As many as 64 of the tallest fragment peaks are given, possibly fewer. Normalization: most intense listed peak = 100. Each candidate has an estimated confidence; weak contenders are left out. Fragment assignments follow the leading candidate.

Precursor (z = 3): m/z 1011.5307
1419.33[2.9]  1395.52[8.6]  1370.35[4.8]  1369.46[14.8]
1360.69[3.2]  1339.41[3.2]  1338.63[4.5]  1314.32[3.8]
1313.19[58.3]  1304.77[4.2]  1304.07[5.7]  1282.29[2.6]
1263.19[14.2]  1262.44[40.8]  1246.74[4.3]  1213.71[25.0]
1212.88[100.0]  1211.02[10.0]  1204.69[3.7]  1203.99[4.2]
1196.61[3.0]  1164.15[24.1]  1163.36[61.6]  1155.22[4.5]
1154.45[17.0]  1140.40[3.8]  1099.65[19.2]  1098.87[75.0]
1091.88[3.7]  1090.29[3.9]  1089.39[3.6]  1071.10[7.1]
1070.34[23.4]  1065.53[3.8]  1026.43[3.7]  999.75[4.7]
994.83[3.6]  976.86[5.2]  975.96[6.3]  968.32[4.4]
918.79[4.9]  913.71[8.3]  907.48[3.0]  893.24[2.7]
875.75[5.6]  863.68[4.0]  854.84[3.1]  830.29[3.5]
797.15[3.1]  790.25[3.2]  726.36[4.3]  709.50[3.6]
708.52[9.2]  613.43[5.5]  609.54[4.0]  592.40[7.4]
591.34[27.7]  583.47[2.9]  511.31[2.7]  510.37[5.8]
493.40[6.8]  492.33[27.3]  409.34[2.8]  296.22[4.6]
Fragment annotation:
m/z 296.22: b3
m/z 409.34: b4
m/z 492.33: b5-H2O
m/z 493.40: b5-H2O isotope
m/z 510.37: b5
m/z 511.31: b5 isotope
m/z 591.34: b6-H2O
m/z 592.40: b6-H2O isotope
m/z 609.54: b6
m/z 613.43: y6
m/z 708.52: b7
m/z 726.36: y7
m/z 863.68: y8
m/z 1026.43: y19++
m/z 1065.53: y10
m/z 1070.34: y20++
m/z 1098.87: y21++
m/z 1163.36: y22++
m/z 1211.02: b23++
m/z 1212.88: y23++
m/z 1262.44: y24++
m/z 1369.46: y26++
m/z 1395.52: b27++
Likeliest peptide: [Delta:H(2)C(2)]-IGVLTVVEGSTDEEAARDVAMHIAAINPK
Posterior probability: 85%
Matched intensity: 60%
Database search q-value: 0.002
Taxon: Staphylococcus aureus

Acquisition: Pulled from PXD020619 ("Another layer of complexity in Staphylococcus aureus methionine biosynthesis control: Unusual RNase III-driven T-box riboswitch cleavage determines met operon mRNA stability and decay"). This sample is of Staphylococcus aureus subsp. aureus str. Newman origin. enzyme=trypsin. Dissociation method: CID. Fragment tolerance: 0.5 m/z.